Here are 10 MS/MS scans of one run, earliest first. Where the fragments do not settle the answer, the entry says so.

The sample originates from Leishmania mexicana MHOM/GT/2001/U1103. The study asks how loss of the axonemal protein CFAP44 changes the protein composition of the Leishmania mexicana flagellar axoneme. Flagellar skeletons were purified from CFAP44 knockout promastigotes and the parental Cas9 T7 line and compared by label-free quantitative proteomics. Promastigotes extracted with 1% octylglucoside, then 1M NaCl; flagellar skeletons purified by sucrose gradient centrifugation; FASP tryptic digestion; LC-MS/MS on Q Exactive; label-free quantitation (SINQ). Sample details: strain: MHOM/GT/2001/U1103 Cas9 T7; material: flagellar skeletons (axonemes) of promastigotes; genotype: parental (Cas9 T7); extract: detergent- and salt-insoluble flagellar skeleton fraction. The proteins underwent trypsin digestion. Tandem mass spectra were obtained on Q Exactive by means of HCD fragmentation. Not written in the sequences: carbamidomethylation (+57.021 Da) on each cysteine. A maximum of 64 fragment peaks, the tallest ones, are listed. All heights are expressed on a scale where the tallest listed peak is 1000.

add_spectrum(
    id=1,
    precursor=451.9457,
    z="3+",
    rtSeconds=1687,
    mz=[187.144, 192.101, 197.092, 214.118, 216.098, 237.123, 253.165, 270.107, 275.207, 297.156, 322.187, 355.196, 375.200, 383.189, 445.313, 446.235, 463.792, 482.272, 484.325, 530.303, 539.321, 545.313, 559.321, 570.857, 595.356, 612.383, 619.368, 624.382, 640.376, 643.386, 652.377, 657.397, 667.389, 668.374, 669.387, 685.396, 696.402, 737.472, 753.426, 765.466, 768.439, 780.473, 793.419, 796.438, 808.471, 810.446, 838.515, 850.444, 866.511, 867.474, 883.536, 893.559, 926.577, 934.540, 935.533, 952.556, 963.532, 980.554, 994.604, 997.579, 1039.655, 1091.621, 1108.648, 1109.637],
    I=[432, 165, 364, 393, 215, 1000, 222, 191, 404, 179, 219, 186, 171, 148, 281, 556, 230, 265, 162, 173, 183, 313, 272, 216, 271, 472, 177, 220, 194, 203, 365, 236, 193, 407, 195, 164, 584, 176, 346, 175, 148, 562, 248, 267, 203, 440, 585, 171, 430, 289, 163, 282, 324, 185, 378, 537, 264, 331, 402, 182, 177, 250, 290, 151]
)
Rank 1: VNTLIRPDGLKK
Est. probability: 99%
Lower-ranked matches: none close
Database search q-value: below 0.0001; Residues the ladder does not order: V1-N2, I5-R6, P7-D8, G9-L10
Peak identities: {"b2-NH3": 197.092, "b2": 214.118, "y2": 275.207, "b3-H2O": 297.156, "y4": 445.313, "y8^2+": 463.792, "y10^2+": 570.857, "b11-H2O^2+": 595.356, "y11-NH3^2+": 619.368, "y6": 657.397, "y8": 926.577, "y9": 1039.655}

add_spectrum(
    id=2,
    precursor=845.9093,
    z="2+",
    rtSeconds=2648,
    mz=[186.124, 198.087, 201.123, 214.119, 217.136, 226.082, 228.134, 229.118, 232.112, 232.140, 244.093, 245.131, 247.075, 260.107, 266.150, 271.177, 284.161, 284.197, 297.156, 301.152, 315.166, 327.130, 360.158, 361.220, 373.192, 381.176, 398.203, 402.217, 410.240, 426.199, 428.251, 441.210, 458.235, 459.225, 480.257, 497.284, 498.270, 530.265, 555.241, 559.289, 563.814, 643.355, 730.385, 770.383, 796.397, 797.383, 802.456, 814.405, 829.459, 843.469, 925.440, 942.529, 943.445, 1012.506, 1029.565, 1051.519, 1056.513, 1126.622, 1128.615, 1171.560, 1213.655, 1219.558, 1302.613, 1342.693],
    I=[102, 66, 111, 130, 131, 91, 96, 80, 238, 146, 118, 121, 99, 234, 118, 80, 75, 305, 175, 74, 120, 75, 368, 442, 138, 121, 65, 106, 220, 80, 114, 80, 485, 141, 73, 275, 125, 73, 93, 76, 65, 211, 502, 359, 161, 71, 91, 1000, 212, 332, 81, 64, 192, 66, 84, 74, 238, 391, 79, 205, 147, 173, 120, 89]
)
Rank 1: CVLVYGQMNEPPGAR
Est. probability: 90%
Lower-ranked matches: none close
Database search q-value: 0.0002; Residues the ladder does not order: C1-V2, Y5-E10, P11-R15
Peak identities: {"a2": 232.112, "b2": 260.107, "b3": 373.192, "y5-NH3": 480.257, "y5": 497.284, "y11": 1219.558}

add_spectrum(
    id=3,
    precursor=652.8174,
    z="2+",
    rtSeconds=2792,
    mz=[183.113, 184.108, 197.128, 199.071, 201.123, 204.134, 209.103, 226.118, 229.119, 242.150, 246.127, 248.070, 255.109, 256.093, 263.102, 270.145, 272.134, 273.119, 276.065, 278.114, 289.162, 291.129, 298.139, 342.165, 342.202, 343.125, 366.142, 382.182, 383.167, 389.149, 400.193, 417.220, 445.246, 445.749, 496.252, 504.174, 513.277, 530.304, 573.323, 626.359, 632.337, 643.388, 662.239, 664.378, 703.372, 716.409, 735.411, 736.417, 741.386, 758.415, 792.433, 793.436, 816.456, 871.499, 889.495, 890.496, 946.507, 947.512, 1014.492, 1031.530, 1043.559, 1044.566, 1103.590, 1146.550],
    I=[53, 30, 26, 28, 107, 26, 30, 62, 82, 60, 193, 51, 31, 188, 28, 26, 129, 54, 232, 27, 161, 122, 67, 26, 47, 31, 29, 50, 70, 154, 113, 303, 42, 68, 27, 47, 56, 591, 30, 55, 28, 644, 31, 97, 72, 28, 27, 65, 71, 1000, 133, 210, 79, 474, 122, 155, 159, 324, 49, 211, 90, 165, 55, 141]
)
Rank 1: GTDCLDILQNR
Est. probability: 99%
Lower-ranked matches: none close
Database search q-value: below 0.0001; Residues the ladder does not order: G1-T2, N10-R11
Peak identities: {"int(LD-CO)": 201.123, "int(LD)": 229.119, "int(LQ)": 242.150, "int(DC-CO)": 248.070, "b3-H2O": 256.093, "y2-NH3": 272.134, "int(DC)": 276.065, "y2": 289.162, "int(LDI)": 342.202, "int(DCL)": 389.149, "y3-NH3": 400.193, "y3": 417.220, "int(DCLD)": 504.174, "y4-NH3": 513.277, "y4": 530.304, "y5-NH3": 626.359, "y5": 643.388, "b6": 662.239, "y6-NH3": 741.386, "y6": 758.415, "y7": 871.499, "y8": 1031.530, "y9": 1146.550}
Probably co-isolated: AGMPGPGAYNLVR, charge 2, m/z 651.84; its peaks: y5 664.378, y6 735.411, y7 792.433, y8 889.495, y9 946.507, y10 1043.559

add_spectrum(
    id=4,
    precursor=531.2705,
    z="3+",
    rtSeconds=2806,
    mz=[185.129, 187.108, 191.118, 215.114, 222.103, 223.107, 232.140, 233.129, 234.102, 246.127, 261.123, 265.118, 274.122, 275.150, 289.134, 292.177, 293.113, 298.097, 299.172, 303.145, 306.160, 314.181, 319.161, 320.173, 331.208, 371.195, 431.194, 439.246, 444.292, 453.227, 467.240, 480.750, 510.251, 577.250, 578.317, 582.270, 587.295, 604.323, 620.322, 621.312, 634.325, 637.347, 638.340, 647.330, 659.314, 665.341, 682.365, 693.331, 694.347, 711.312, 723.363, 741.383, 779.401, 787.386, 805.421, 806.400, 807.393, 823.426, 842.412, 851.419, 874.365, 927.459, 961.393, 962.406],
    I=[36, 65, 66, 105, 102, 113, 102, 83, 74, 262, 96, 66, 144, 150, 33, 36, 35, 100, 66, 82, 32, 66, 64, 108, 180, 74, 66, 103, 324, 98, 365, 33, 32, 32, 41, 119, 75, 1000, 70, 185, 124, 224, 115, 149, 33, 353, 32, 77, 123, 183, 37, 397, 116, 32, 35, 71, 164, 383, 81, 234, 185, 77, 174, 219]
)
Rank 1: RYFPTWHCIVGR
Est. probability: 99%
Lower-ranked matches: none close
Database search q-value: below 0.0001; Residues the ladder does not order: R1-Y2, P4-T5, G11-R12
Peak identities: {"y2-NH3": 215.114, "y2": 232.140, "int(CI-CO)": 246.127, "int(CI)": 274.122, "a2": 292.177, "int(HC)": 298.097, "b2-NH3": 303.145, "y3-NH3": 314.181, "b2": 320.173, "y3": 331.208, "y6^2+": 371.195, "a3": 439.246, "y4": 444.292, "b3": 467.240, "int(HCIV)": 510.251, "y5-NH3": 587.295, "y5": 604.323, "a5": 637.347, "b5-H2O": 647.330, "b5": 665.341, "y6": 741.383, "a6": 823.426, "b6": 851.419, "y7": 927.459}

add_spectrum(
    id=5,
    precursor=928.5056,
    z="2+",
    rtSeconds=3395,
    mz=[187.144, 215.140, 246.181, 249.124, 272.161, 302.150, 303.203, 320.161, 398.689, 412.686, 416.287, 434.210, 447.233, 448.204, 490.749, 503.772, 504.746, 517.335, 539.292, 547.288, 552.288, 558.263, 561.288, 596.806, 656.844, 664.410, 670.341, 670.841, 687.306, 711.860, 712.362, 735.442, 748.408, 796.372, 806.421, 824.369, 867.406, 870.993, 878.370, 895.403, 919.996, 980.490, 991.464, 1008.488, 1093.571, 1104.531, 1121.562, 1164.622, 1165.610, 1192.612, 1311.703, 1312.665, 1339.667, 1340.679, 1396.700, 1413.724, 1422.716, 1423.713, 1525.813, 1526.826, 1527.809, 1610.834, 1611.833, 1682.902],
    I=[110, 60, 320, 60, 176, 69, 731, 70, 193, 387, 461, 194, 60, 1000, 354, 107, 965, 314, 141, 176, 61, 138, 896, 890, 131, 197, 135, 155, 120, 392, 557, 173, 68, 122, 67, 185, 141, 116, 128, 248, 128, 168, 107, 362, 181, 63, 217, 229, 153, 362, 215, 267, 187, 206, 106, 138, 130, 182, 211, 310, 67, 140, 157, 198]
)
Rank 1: DGQTREHALLAFTLGVK
Est. probability: 99%
Lower-ranked matches: none close
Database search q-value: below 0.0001; Residues the ladder does not order: G2-R5, V16-K17
Peak identities: {"int(TL-CO)": 187.144, "int(TL)": 215.140, "y2": 246.181, "int(FT)": 249.124, "int(TLG)": 272.161, "int(AFT-H2O)": 302.150, "y3": 303.203, "int(AFT)": 320.161, "y4": 416.287, "b8^2+": 448.204, "b9^2+": 504.746, "y5": 517.335, "b10-H2O^2+": 552.288, "b5": 558.263, "b10^2+": 561.288, "b11^2+": 596.806, "b12^2+": 670.341, "b12^2+ M+1": 670.841, "b6": 687.306, "b13-H2O^2+": 711.860, "b13-H2O^2+ M+1": 712.362, "y7": 735.442, "a7": 796.372, "b7": 824.369, "a8": 867.406, "y16^2+": 870.993, "b8-NH3": 878.370, "b8": 895.403, "p-NH3^2+": 919.996, "a9": 980.490, "b9-NH3": 991.464, "b9": 1008.488, "a10": 1093.571, "b10": 1121.562, "b11": 1192.612, "b12": 1339.667, "b12 M+1": 1340.679, "b13-H2O": 1422.716, "b13-H2O M+1": 1423.713, "b15": 1610.834, "b15 M+1": 1611.833}

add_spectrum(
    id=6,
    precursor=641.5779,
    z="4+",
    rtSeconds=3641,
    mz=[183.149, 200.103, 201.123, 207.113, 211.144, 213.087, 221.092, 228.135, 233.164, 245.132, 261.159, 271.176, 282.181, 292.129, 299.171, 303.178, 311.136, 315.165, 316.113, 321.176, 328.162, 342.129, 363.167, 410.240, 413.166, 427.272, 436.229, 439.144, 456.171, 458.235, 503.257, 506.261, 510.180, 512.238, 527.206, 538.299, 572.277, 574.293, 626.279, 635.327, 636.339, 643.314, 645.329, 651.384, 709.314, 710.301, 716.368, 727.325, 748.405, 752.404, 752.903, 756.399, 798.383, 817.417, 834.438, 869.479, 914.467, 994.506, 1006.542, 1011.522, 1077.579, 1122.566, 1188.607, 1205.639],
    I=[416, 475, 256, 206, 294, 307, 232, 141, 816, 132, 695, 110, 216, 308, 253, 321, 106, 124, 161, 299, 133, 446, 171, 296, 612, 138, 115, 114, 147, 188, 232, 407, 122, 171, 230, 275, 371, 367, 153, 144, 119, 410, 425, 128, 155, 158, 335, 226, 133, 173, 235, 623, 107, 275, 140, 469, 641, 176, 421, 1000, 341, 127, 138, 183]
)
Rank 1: SINPDEAVAYGAAVQAHILAGGHSSK
Est. probability: 99%
Lower-ranked matches: none close
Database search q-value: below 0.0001; Residues the ladder does not order: S1-I2, P4-A7, V8-Y10, G11-V14, S24-K26
Peak identities: {"int(GAA)": 200.103, "b2": 201.123, "int(AYG)": 292.129, "int(AVQ)": 299.171, "b3": 315.165, "int(DEA)": 316.113, "y3": 321.176, "int(PDE)": 342.129, "int(AYGA)": 363.167, "int(PDEA)": 413.166, "int(VQAH)": 436.229, "int(NPDE)": 456.171, "y4": 458.235, "int(PDEAV)": 512.238, "y6": 572.277, "y7": 643.314, "b7-H2O": 709.314, "b7-NH3": 710.301, "b7": 727.325, "y16^2+": 752.404, "y16^2+ M+1": 752.903, "y8": 756.399, "y9": 869.479, "y10": 1006.542, "y11": 1077.579, "y12-NH3": 1188.607, "y12": 1205.639}

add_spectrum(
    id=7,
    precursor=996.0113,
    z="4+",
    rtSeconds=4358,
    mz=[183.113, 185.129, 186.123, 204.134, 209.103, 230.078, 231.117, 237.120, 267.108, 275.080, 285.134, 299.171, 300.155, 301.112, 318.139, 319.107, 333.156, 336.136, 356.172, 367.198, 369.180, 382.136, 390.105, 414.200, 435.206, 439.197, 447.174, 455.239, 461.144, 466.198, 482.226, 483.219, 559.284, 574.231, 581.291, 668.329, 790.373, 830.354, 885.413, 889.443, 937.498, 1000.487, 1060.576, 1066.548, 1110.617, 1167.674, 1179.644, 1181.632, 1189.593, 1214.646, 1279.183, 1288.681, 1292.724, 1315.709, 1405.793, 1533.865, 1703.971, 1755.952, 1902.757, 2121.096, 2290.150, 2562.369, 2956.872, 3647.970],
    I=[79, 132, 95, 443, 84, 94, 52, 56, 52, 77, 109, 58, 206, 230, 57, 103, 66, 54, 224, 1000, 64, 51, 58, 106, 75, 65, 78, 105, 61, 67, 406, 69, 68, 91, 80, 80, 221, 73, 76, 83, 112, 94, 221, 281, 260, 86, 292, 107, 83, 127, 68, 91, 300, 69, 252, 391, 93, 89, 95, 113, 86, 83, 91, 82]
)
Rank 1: LADNCTGLQGFMVFHAVGGGTGSGLGALLLERLSVDYGK
Est. probability: 90%
Lower-ranked matches: none close
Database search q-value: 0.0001; Residues the ladder does not order: L1-A2, T6-V17, G18-S23, G24-L25, G26-A27, R32-L33, G38-K39
Peak identities: {"b2": 185.129, "y2-H2O": 186.123, "y2": 204.134, "int(HA)": 209.103, "int(DN)": 230.078, "int(MV)": 231.117, "int(NC)": 275.080, "int(FH)": 285.134, "int(GLQ)": 299.171, "b3": 300.155, "int(ADN)": 301.112, "int(CTG)": 319.107, "int(QGF)": 333.156, "int(GFM)": 336.136, "int(FHA)": 356.172, "y3": 367.198, "int(DNC)": 390.105, "b4": 414.200, "int(GFMV)": 435.206, "int(VFHA)": 455.239, "int(ADNC)": 461.144, "y4": 482.226, "b5": 574.231, "y5": 581.291, "y6": 668.329, "y8": 937.498, "y22^2+": 1060.576, "y9": 1066.548, "y10": 1179.644, "y26-NH3^2+": 1279.183, "y11": 1292.724, "y12": 1405.793, "y14": 1533.865, "y16": 1703.971}

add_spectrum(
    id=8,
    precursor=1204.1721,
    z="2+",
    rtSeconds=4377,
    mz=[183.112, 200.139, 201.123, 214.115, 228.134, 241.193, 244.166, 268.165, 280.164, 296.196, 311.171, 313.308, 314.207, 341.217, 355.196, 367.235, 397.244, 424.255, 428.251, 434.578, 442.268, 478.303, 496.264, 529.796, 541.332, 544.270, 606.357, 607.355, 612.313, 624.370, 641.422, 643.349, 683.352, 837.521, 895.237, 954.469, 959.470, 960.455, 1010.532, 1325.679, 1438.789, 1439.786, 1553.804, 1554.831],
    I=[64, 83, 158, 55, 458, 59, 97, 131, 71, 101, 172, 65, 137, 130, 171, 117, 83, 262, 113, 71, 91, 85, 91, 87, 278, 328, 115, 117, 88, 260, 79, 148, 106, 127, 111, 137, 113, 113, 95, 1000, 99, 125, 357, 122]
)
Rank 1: TVLNLTLVDLPGLVMNAVGDQPK
Est. probability: 99%
Lower-ranked matches: none close
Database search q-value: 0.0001; Residues the ladder does not order: T1-V2, T6-V8, P11-V14, M15-A17, G19-Q21, P22-K23
Peak identities: {"b2-H2O": 183.112, "int(LN-CO)": 200.139, "b2": 201.123, "int(LN)": 228.134, "y2": 244.166, "int(LPG)": 268.165, "b3-H2O": 296.196, "b3": 314.207, "int(LNL)": 341.217, "y3-NH3": 355.196, "int(PGLV)": 367.235, "b4": 428.251, "int(LNLT)": 442.268, "b5": 541.332, "y5": 544.270, "b6-H2O": 624.370, "y6": 643.349, "b8-NH3": 837.521, "y9": 959.470, "y13": 1325.679, "y14": 1438.789, "y14 M+1": 1439.786, "y15": 1553.804}

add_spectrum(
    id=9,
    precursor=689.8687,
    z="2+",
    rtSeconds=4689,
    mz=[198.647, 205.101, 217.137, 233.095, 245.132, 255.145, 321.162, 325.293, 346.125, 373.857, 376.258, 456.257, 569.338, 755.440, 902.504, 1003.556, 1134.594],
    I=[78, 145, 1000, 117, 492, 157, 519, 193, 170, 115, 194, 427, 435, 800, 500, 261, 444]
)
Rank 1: IMMTFSVIPSPR
Est. probability: 99%
Lower-ranked matches: none close
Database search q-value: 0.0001; Residues the ladder does not order: I1-M2, S6-V7, P9-R12
Peak identities: {"int(MT-CO)": 205.101, "a2": 217.137, "int(MT)": 233.095, "b2": 245.132, "y2-NH3": 255.145, "y4": 456.257, "y5": 569.338, "y7": 755.440, "y8": 902.504, "y9": 1003.556, "y10": 1134.594}

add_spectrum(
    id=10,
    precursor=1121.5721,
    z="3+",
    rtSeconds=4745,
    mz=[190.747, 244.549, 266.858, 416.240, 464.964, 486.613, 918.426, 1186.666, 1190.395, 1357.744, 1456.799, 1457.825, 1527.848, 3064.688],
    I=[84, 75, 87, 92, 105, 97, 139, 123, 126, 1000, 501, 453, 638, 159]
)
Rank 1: KLADNCTGLQGFM(ox)VFHAVGGGTGSGLGALLLER
Est. probability: 60%
Lower-ranked matches: none close
Peak identities: {"b16^2+": 918.426, "y12": 1186.666, "y15": 1357.744, "y16": 1456.799, "y17": 1527.848}